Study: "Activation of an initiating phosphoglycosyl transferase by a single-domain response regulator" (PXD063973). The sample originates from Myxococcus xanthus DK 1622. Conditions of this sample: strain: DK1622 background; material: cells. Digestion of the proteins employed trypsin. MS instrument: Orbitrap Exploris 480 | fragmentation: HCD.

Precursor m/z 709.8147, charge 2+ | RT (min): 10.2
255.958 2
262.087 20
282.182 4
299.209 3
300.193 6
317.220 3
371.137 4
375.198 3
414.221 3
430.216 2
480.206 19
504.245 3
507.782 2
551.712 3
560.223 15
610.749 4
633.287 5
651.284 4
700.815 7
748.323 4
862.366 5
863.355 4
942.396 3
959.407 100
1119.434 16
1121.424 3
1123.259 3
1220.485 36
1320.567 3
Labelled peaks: 375.198 y3, 504.245 y4, 633.287 y5, 748.323 y6, 862.366 y7, 959.407 y8, 480.206 y8++, 1119.434 y9, 560.223 y9++, 1220.485 y10, 610.749 y10++, 300.193 b3, 942.396 y8-NH3, 551.712 y9-NH3++, 651.284 y11-H2O++, 282.182 b3-H2O, 700.815 precursor-H2O++, 262.087 int TC[Carbamidomethyl]
Best match: VVTC[Carbamidomethyl]PNDEEEAR
Assignment confidence: confident, 99%
Mods: carbamidomethylation on C4 | Formula: C56H91N17O24S | Theoretical neutral mass: 1417.6144 Da | Error: +0.3 ppm | Share of listed intensity explained: 89% | Bonds covered: 8 of 11 | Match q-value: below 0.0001 | Observed mass: 1417.615 Da | Order not shown by the fragments: E10-R12